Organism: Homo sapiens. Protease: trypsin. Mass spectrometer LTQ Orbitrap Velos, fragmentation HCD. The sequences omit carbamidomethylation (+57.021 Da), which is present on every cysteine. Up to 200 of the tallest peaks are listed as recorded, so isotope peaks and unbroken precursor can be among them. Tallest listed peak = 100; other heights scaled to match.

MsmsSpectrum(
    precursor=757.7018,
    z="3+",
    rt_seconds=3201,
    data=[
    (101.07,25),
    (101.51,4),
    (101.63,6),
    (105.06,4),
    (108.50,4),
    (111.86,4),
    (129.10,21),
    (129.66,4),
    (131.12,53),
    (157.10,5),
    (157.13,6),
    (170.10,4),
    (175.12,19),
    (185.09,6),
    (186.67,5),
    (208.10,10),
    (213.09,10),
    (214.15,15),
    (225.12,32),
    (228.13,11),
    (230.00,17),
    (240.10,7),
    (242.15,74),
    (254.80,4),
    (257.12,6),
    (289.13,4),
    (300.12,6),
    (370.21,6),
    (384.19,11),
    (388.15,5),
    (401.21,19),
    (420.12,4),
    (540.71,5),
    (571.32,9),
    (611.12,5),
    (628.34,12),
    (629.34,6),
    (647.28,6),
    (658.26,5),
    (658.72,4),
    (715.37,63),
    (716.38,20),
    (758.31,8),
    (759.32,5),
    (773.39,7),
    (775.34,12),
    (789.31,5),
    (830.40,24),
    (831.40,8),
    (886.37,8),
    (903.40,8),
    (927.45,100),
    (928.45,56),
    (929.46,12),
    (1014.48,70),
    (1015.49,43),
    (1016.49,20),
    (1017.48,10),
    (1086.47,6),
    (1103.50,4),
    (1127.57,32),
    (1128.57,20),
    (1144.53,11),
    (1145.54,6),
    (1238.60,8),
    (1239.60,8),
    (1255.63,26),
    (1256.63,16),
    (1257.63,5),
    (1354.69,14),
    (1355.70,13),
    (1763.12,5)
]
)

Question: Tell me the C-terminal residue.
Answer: R, that is, arginine.

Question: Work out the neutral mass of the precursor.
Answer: First m/z − 1.00728, then × 3: 2270.084 Da.

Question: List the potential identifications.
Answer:
1. IQQDSGCKVQISPDSGGLPER 0.99

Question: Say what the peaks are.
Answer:
927.45 → y9
242.15 → b2
1014.48 → y10
715.37 → y7
928.45 → y9 isotope
1015.49 → y10 isotope
1127.57 → y11
225.12 → b2-NH3
1255.63 → y12
101.07 → immonium Q
830.40 → y8
1128.57 → y11 isotope
716.38 → y7 isotope
1016.49 → y10 2nd isotope
175.12 → y1
401.21 → y3
1256.63 → y12 isotope
214.15 → a2
1354.69 → y13
1355.70 → y13 isotope
929.46 → y9 2nd isotope
628.34 → y6
1144.53 → b10
384.19 → y3-NH3
228.13 → VQ internal
213.09 → PD internal
571.32 → y5
1239.60 → y12-NH3 isotope
1238.60 → y12-NH3
831.40 → y8 isotope
300.12 → SPD internal
629.34 → y6 isotope
185.09 → SP internal
1145.54 → b10 isotope
257.12 → QQ internal
370.21 → b3
157.10 → SP-CO internal
1257.63 → y12 2nd isotope
789.31 → b7
388.15 → QDSG internal
420.12 → DSGC internal
289.13 → CK internal

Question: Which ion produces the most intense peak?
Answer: The signal at m/z 927.45 corresponds to y9, namely the last 9 residues (PDSGGLPER), charge 1+.

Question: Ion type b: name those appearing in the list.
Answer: b2, b3, b7 and b10.

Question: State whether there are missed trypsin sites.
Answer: 1 skipped, after K8.

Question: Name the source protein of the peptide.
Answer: Far upstream element-binding protein 2 (KHSRP, Q92945), residues 170 to 190.